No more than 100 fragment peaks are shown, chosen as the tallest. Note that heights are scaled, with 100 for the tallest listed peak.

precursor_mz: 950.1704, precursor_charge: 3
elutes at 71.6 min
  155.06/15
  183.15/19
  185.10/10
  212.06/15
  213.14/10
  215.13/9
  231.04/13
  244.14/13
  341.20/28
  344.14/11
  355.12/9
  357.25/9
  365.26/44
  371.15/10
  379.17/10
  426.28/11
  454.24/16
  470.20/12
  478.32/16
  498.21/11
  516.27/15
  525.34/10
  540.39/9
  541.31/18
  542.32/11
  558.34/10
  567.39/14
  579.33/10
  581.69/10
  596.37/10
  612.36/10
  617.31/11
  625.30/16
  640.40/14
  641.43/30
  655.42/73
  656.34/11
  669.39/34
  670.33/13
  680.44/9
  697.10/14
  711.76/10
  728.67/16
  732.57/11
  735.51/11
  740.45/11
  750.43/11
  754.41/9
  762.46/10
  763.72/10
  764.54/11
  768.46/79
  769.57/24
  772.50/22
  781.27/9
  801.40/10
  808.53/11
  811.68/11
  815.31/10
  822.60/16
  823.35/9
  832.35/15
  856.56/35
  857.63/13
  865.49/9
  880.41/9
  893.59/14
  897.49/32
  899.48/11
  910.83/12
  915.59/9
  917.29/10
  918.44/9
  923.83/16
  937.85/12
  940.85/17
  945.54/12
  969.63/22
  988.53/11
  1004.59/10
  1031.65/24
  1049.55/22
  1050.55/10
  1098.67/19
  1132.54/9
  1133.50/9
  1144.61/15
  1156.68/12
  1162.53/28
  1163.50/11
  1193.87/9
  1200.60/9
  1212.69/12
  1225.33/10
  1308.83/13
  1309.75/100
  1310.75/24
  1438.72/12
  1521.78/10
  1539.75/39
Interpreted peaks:
ion	m/z
y1 +K[Label:13C(6)15N(2)]	155.06
y3 +PI	365.26
y4 +L	478.32
y5 +Y	641.43
y7 +SQ	856.56
y8 +I	969.63
y9 +E	1098.67
y10 +N	1212.69
y12 +EP	1438.72
b6	669.39
b7 +V	768.46
b8 +P	865.49
b10 +PS	1049.55
b10++	525.34
b12++ +LF	655.42
b7-H2O	750.43
b11-H2O	1144.61
a7	740.45
b2-H2O or y3++	183.15
b19-H2O++ or b10-H2O	1031.65
y11 or b12	1309.75
y13 or b14	1539.75
b6 isotope	670.33
y7 isotope	857.63
b10 isotope	1050.55
Top hit: ISSLMHVPPSLFTEPNEISQYLPIK[Label:13C(6)15N(2)] (confidence 99%)
Modified residues: a heavy SILAC label on K25 | Precursor error: -2.7 ppm | Intensity explained: 42% | Bond coverage: 14 of 24 | Taxon: Homo sapiens | Observed mass: 2847.489 Da

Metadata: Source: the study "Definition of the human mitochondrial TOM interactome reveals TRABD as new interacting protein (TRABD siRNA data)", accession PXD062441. Sample source (organism): Homo sapiens. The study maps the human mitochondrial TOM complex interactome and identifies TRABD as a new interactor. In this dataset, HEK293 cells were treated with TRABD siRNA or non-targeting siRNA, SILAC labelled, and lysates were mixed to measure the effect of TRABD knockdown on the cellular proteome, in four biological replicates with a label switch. Sample details: strain: HEK293 Flp-In T-REx; material: whole cell lysate; medium: SILAC DMEM high glucose with 10% dialyzed FBS; time: 72 h after siRNA transfection; silac mix: TRABD siRNA versus non-targeting siRNA. Peptides were generated by digestion with trypsin. Acquired on Orbitrap Ascend with HCD. Expect fragment mass errors of up to 0.5 m/z.